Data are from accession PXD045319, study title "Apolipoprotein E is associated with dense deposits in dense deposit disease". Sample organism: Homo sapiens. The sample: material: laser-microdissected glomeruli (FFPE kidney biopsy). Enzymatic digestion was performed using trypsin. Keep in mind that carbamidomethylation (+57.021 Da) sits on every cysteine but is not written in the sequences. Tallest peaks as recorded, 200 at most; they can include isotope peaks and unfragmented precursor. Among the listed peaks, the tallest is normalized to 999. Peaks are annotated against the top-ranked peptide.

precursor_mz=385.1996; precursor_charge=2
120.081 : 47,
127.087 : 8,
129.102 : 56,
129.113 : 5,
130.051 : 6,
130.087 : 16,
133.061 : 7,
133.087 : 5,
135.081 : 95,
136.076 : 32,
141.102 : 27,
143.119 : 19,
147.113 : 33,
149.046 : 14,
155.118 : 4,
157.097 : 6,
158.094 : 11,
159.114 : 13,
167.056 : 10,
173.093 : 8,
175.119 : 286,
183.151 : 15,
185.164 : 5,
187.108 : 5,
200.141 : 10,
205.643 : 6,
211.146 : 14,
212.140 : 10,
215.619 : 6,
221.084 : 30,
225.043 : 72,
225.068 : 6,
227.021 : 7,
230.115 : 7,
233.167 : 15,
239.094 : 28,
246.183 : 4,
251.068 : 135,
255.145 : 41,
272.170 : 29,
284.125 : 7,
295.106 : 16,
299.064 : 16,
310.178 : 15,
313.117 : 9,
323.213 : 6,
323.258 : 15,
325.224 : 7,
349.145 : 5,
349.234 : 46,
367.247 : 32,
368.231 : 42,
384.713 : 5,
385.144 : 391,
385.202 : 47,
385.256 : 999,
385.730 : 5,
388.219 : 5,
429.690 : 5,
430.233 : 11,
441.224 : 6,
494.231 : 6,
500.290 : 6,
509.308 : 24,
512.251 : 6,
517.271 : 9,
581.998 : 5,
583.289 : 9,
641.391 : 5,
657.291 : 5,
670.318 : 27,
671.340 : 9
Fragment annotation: y1 +K at 147.113 | y2 +Y at 310.178 | y3 +M at 441.224 | y4 +A at 512.251 | y5 +A at 583.289 | y6 +S at 670.318 | b2 +VS at 187.108 | y1-H2O at 129.102 | y1-NH3 at 130.087 | a2 at 159.114 | precursor 2+ at 385.202 | immonium Y at 136.076
Peptide call: VSAAMYK (prob. 0.90)
Molecular formula: C34H56N8O10S; Mass error: +0.8 ppm; From protein: Cytoplasmic FMR1-interacting protein 1 (CYFIP1, Q7L576); Organism: Homo sapiens; Measured neutral mass: 768.385 Da